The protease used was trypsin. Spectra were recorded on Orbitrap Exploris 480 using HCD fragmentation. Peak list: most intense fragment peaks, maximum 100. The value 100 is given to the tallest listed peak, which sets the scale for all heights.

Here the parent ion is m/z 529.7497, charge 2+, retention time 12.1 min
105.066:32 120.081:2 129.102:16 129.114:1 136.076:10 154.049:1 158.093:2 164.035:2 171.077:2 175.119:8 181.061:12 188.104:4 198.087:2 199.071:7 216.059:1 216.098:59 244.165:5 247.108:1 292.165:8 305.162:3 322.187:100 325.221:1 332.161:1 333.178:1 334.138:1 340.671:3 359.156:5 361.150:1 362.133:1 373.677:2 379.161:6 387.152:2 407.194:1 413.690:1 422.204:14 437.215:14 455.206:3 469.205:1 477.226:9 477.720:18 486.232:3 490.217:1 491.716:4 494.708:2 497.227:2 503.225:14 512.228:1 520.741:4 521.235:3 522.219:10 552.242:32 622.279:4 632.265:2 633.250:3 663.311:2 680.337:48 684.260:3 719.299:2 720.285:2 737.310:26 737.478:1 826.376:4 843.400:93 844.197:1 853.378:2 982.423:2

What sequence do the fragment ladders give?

The precursor ion at m/z 529.7497 carries charge 2+, so its neutral mass is 1057.485 Da.

Here is the y series, read from the C-terminus and starting from water plus a proton (19.018):
y1 175.119: +156.101 = R
y2 322.187: +147.068 = F
y3 437.215: +115.028 = D
y4 552.242: +115.027 = D
y5 680.337: +128.095 = K
y6 843.400: +163.063 = Y
Last y ion to MH+: 215.09 = perhaps N + T, or Q + S (order unknown)

b ladder, starting at 1.007 for a proton, read from the N-terminus:
b2 216.098: +215.091 = perhaps N + T, or Q + S (order unknown)
b3 379.161: +163.063 = Y
b5 622.279: +243.118 = perhaps D + K, or G + W, or R + S (order unknown)
b6 737.310: +115.031 = D
Last b -> MH+ - H2O (whole peptide): 303.17 = perhaps F + R (order unknown)

These singly charged ions give only part of the sequence: (215.091 Da)YKDDFR.

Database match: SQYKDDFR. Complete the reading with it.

SQ weighs 215.091, for the gap of 215.091.
Calculated mass 1057.483 Da; observed 1057.485 Da.

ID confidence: 0.99
Annotation: 120.081 is Imm-F; 129.114 is Imm-R; 136.076 is Imm-Y; 158.093 is y(1)-NH3; 175.119 is y(1); 188.104 is a(2); 198.087 is b(2)-H2O; 199.071 is b(2)-NH3; 216.098 is b(2); 292.165 is internal YK; 305.162 is y(2)-NH3; 322.187 is y(2); 332.161 is y(5)-NH3++; 340.671 is y(5)++; 359.156 is internal KDD; 361.150 is b(3)-H2O; 362.133 is b(3)-NH3; 379.161 is b(3); 407.194 is internal YKD; 413.690 is y(6)-NH3++; 422.204 is y(6)++; 437.215 is y(3); 477.226 is y(7)-H2O++; 477.720 is y(7)-NH3++; 486.232 is y(7)++; 520.741 is precursor-H2O++; 521.235 is precursor-NH3++; 522.219 is internal YKDD; 552.242 is y(4); 622.279 is b(5); 663.311 is y(5)-NH3; 680.337 is y(5); 719.299 is b(6)-H2O; 720.285 is b(6)-NH3; 737.310 is b(6); 826.376 is y(6)-NH3; 843.400 is y(6)